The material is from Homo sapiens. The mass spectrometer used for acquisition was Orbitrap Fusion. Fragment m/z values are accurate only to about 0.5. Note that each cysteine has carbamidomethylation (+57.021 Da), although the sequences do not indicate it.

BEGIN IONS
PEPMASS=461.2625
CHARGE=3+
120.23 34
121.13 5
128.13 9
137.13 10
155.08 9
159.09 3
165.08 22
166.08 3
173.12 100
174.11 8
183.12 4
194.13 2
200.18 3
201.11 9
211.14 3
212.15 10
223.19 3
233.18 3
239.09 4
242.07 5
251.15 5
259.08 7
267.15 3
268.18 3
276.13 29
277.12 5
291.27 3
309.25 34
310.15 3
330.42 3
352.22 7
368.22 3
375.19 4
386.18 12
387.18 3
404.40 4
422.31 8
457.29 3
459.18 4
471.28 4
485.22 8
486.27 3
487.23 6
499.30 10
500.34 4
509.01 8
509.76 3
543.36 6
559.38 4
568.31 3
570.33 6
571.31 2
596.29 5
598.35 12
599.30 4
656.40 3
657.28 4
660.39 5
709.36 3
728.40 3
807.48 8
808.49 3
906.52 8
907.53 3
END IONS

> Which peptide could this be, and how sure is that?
{"SIFQVFTHLPGK(+8)": "99%"}

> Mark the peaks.
155.08 (y1), 212.15 (y2), 309.25 (y3), 422.31 (y4), 559.38 (y5), 660.39 (y6), 807.48 (y7), 906.52 (y8), 201.11 (b2), 137.13 (y1-H2O), 194.13 (y2-H2O), 509.01 (y9-H2O++), 183.12 (b2-H2O), 173.12 (a2), 120.23 (Imm-F), 808.49 (y7 isotope), 907.53 (y8 isotope)

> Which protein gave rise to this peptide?
Exocyst complex component 6 (EXOC6, Q8TAG9), residues 642 to 653.